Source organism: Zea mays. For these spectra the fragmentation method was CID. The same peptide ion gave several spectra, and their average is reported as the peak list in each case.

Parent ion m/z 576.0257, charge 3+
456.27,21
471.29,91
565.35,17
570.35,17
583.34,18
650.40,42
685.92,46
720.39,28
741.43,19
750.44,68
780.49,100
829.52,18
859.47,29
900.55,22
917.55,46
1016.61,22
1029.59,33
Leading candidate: LLEAGLLVHPLVPLNK (0.99)
Peak identities: 471.29 is y4, 565.35 is y10++, 570.35 is y5, 650.40 is y12++, 685.92 is y13++, 741.43 is y14-H2O++, 750.44 is y14++, 780.49 is y7, 917.55 is y8, 1016.61 is y9